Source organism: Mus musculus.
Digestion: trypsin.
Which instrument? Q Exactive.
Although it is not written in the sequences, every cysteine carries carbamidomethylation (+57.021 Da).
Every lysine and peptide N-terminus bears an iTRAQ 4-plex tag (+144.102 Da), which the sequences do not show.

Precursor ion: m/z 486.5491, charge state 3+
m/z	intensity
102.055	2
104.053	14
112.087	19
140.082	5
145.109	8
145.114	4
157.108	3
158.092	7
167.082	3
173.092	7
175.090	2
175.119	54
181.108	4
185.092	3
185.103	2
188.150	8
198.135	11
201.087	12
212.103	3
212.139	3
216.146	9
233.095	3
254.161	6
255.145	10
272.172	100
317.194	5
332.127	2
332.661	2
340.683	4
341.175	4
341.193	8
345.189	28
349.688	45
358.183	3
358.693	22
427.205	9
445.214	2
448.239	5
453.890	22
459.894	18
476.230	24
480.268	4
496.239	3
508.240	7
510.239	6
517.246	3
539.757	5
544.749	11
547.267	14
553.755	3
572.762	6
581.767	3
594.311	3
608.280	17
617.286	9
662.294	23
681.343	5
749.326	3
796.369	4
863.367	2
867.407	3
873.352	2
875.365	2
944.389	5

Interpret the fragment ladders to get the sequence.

Precursor record: m/z 486.5491 | charge 3+ | neutral mass 1456.625 Da.

b series from the N-terminal end, starting value H+ (1.007):
b1 216.146: +215.139 = A with the terminal +144.10
b2 345.189: +129.043 = E
b3 476.230: +131.041 = M
b4 547.267: +71.037 = A
b5 662.294: +115.027 = D
b6 749.326: +87.032 = S
b7 863.367: +114.041 = N
Difference between MH+ less water and the last b ion: 576.26 = unidentified residues

Partial sequence: AEMADSN{576.26}.

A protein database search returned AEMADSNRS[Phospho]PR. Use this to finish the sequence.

RS[Phospho]PR accounts for the 576.26 gap (calc. 576.253).
Total: 1456.625 Da calculated, 1456.625 Da from the precursor.

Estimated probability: 0.99
What each peak is:
mz,ion
272.172,y2
175.119,y1
349.688,y6-H3PO4++
345.189,b2
476.230,b3
662.294,b5
453.890,precursor-H3PO4+++
112.087,Imm-R-NH3
104.053,Imm-M
547.267,b4
544.749,b9-H3PO4++
255.145,y2-NH3
216.146,b1
145.109,whole tag
188.150,a1
341.193,y3-H3PO4
158.092,y1-NH3
508.240,y9-H3PO4++
254.161,y2-H2O
510.239,b8++
572.762,y10-H3PO4++
448.239,a3
317.194,a2
358.183,internal SNR
157.108,y1-H2O
749.326,b6
332.127,internal EMA
102.055,Imm-E
863.367,b7